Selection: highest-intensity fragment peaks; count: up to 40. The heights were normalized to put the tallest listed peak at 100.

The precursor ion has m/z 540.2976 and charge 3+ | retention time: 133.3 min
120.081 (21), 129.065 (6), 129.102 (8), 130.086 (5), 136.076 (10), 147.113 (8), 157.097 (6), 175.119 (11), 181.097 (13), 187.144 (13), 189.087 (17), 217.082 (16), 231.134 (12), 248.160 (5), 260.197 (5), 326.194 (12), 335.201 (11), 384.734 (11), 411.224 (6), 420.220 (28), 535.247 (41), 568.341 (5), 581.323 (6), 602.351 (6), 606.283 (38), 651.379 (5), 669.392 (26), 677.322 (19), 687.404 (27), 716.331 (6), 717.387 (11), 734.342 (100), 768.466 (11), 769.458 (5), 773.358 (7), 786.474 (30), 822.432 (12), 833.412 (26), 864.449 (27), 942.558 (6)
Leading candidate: [+57.0215]-KSVITTVVGAADSASR
Estimated confidence: 30%
Alternative assignments: K[+57.0215]SVITTVVGAADSASR, probability 15%
The doubt is over which residue is modified.
Assignments (best match): int. GA (129.065); int. VG-CO (129.102); int. VG (157.097); y1 (175.119); b6-H2O^2+ (335.201); b7-H2O^2+ (384.734); y4 (420.220); y5 (535.247); b5-H2O (568.341); y6 (606.283); b6-H2O (669.392); y7 (677.322); b6 (687.404); y8-H2O (716.331); y15^2+ (717.387); y8 (734.342); b7-H2O (768.466); b7 (786.474); y9 (833.412); b9 (942.558)

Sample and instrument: Experimental condition: organism: Synechococcus; treatment: cyanophage infection. Protein digestion was performed with trypsin. Spectra were acquired by HCD fragmentation; the instrument was Q Exactive.